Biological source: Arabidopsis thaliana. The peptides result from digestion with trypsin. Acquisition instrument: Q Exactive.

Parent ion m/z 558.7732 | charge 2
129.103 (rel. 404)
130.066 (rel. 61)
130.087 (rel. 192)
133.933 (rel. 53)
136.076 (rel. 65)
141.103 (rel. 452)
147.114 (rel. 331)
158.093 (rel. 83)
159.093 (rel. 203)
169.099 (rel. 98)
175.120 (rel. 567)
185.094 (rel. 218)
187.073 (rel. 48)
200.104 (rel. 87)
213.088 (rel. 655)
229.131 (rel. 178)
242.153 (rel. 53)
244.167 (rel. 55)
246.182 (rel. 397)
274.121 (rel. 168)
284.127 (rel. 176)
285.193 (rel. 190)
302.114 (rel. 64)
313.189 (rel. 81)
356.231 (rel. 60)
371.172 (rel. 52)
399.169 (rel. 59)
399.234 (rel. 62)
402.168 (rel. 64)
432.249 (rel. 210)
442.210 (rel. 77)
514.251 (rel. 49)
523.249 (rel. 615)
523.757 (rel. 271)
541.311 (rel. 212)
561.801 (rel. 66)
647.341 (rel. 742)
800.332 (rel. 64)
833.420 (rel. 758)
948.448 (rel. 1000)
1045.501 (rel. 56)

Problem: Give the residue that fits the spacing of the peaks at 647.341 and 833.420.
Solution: The residue matching the gap of 186.079 is tryptophan (W), residue mass 186.079.

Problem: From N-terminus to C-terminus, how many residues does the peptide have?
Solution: The peptide has 10 residues.

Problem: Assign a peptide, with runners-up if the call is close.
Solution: {"APDWSQGEVK": 0.99}

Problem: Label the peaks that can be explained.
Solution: {"948.448": "y8", "833.420": "y7", "647.341": "y6", "213.088": "PD internal", "523.249": "y9^2", "141.103": "a2", "129.103": "y1-18", "246.182": "y2", "147.114": "y1", "185.094": "PD-28 internal", "432.249": "y4", "159.093": "W immonium", "130.087": "y1-17", "284.127": "b3", "274.121": "WS internal", "169.099": "b2", "402.168": "SQGE internal", "302.114": "DW internal", "399.169": "PDW internal", "1045.501": "y9", "514.251": "y9-18^2", "187.073": "GE internal"}

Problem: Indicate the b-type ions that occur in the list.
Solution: b2 and b3.